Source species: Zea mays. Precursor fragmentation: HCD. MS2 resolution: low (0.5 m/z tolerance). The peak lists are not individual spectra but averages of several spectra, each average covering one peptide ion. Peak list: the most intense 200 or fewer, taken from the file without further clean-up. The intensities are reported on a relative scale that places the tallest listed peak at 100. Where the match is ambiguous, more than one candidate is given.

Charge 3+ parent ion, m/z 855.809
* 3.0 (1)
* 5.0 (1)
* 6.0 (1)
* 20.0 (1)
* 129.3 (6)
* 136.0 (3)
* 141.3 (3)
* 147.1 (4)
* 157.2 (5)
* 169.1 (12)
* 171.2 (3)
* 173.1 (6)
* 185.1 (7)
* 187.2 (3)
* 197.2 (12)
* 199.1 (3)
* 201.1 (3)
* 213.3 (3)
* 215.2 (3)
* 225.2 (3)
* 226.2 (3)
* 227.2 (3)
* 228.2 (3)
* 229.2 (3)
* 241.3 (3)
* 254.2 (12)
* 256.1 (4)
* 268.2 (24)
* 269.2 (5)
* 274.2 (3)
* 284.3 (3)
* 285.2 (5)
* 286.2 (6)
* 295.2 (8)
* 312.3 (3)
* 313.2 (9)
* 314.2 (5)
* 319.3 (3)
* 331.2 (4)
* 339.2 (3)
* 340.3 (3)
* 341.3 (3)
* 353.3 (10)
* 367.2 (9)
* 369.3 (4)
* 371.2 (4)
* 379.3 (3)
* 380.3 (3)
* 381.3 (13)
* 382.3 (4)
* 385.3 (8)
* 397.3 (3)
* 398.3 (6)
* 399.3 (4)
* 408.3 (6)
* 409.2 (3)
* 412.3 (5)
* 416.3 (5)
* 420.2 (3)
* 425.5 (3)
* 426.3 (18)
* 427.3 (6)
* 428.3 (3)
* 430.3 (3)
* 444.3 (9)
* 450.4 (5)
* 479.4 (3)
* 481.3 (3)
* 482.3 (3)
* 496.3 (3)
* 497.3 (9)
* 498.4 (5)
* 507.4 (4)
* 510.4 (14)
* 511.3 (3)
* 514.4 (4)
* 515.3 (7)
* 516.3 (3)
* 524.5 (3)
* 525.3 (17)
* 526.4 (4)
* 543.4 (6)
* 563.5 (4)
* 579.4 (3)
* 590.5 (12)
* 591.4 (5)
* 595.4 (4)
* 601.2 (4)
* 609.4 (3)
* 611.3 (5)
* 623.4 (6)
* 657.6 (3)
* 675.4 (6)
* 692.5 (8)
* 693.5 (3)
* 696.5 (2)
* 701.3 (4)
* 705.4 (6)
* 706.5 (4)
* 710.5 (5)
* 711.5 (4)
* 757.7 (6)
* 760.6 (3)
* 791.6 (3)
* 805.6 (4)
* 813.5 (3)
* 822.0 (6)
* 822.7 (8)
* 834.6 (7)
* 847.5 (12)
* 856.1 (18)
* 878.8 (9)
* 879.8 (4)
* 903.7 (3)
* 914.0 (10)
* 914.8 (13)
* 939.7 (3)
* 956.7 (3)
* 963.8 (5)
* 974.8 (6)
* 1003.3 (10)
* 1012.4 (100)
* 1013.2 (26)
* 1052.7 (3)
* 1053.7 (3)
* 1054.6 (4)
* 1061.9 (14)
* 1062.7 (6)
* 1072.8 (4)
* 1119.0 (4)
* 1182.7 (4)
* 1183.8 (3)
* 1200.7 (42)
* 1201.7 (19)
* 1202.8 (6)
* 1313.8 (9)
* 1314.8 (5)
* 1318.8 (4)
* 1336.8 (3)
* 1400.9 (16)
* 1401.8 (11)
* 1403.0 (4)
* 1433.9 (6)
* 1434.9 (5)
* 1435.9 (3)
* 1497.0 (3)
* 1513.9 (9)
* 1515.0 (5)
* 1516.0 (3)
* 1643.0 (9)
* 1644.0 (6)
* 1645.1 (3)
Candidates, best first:
  GDGTLVPVAIELSLPELRDGLTTAK: secure
Mods: none
Chemical formula: C113H193N29O38
Backbone bonds with an ion: 17 of 24
Order not shown by the fragments: G1-D2, G3-T4, P7-V8, P15-E16, L17-R18, G20-L21, T23-A24
Fragment annotation: 1012.4 = y19(2+) | 1200.7 = y11 | 1201.7 = y11 iso1 | 426.3 = b5-H2O | 525.3 = b6-H2O | 1400.9 = y13 | 1061.9 = y20(2+) | 590.5 = y6 | 1401.8 = y13 iso1 | 1003.3 = y19-H2O(2+) | 914.0 = y17(2+) | 353.3 = y7(2+) | 878.8 = y16(2+) | 444.3 = b5 | 1643.0 = y15 | 1313.8 = y12 | 313.2 = b4-H2O | 1513.9 = y14 | 543.4 = b6 | 974.8 = y9 | 1644.0 = y15 iso1 | 427.3 = b5-H2O iso1 | 705.4 = y7 | 173.1 = b2 | 1515.0 = y14 iso1 | 1314.8 = y12 iso1 | 591.4 = y6 iso1 | 147.1 = y1 | 331.2 = b4 | 526.4 = b6-H2O iso1 | 319.3 = y3 | 657.6 = y12(2+) | 420.2 = y4